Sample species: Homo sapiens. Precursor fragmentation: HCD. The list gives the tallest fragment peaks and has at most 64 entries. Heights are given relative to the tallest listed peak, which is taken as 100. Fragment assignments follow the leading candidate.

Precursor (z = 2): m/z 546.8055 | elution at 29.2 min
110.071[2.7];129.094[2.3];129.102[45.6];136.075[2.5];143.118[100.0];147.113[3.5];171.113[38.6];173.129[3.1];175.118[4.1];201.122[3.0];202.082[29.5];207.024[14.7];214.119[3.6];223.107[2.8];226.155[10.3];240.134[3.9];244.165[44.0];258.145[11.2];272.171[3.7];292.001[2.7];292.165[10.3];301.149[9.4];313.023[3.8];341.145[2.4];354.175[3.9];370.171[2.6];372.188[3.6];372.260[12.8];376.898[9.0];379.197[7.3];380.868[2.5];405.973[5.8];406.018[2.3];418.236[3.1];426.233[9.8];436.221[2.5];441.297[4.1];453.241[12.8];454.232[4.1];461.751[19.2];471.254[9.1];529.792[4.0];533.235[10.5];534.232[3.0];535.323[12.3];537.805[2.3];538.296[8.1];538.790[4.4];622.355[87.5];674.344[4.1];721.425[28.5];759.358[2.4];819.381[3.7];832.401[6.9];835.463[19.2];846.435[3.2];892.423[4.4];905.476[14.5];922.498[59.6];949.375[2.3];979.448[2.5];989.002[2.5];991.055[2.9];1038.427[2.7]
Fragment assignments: y1 147.113 | y2 244.165 | y3 372.260 | y4 535.323 | y5 622.355 | y6 721.425 | y7 835.463 | y7^2+ 418.236 | y8 922.498 | y8^2+ 461.751 | b2 171.113 | b3 258.145 | b4 372.188 | b5 471.254 | y1-H2O 129.102 | y2-H2O 226.155 | y8-NH3 905.476 | b3-H2O 240.134 | b4-H2O 354.175 | b5-H2O 453.241 | b5-NH3 454.232 | a2 143.118 | precursor-H2O^2+ 537.805 | precursor-NH3^2+ 538.296 | int. IS-CO 173.129 | int. IS 201.122 | int. SN 202.082 | int. NV 214.119 | int. YK 292.165 | int. SNV 301.149 | int. SYK 379.197 | immonium Y 136.075
Plausible peptides:
* GISNVSYKPK (confidence 0.99)
Theoretical neutral mass: 1091.5975 Da
Precursor mass error: -1.0 ppm
Explained intensity: 82%
Bonds covered: 8 of 9
Protein: Dynein axonemal intermediate chain 7 (DNAI7, Q6TDU7)
Taxon: Homo sapiens
Order taken from the database: G1-I2